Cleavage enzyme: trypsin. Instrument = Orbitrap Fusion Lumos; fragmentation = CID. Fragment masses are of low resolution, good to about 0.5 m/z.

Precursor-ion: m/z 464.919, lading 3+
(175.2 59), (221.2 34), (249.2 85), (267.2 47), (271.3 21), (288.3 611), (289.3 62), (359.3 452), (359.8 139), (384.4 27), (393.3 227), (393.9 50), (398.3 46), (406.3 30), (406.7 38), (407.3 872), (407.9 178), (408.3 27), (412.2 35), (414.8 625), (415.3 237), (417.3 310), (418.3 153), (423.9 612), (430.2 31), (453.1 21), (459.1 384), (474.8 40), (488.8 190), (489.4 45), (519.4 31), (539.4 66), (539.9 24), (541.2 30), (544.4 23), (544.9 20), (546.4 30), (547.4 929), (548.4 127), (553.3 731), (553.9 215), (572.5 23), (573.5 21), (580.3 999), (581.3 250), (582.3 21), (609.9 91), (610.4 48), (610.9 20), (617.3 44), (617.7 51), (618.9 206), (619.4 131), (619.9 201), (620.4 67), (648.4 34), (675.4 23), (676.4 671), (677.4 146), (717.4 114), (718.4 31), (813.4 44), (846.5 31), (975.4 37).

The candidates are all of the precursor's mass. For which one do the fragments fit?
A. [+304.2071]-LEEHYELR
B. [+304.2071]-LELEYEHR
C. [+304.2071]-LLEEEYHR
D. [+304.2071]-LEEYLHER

The answer is [+304.2071]-LEEHYELR, option A. A count of matched b and y ions gives 17 for A, 8 for B, 5 for C and 13 for D.

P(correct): 99%
What each peak is: 175.2 -> y1; 288.3 -> y2; 417.3 -> y3; 580.3 -> y4; 717.4 -> y5; 359.3 -> y5(2+); 846.5 -> y6; 423.9 -> y6(2+); 975.4 -> y7; 547.4 -> b2; 676.4 -> b3; 813.4 -> b4; 407.3 -> b4(2+); 553.3 -> b6(2+); 609.9 -> b7(2+); 271.3 -> y2-17; 414.8 -> y6-18(2+); 398.3 -> b4-18(2+); 519.4 -> a2; 648.4 -> a3; 459.1 -> prec-18(3+); 548.4 -> b2 isotope; 581.3 -> y4 isotope; 677.4 -> b3 isotope; 718.4 -> y5 isotope